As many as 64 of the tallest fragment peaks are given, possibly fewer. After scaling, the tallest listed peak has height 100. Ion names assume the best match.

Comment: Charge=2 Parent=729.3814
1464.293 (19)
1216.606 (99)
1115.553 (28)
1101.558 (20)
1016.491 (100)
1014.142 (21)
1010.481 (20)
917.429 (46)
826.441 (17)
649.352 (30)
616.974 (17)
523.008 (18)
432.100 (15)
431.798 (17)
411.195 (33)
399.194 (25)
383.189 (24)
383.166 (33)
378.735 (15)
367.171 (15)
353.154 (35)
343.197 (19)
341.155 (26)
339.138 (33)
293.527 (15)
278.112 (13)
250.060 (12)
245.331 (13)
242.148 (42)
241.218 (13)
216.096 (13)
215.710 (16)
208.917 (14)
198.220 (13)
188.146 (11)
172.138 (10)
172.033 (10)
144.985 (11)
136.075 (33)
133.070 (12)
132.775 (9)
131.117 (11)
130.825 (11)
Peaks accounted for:
ion	m/z
y7	917.429
y8 +V	1016.491
y9 +V	1115.553
y10 +T	1216.606
b2 +LQ	242.148
b3 +T	343.197
Top hit: LQTVVQENEELR - 90%
PTMs: none
Theoretical neutral mass: 1456.7522 Da
Explained intensity: 33%
Measured neutral mass: 1456.748 Da
Stretches of unproven order: L1-Q2, Q6-R12

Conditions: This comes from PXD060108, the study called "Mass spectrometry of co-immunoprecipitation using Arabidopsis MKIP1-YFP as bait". The sample was sourced from Arabidopsis thaliana. Experimental condition: strain: Col-0; extract: anti-YFP co-immunoprecipitate. Digestion enzyme: trypsin. The mass spectrometer was Q Exactive. Note that fragments of known charge are reported as if singly charged.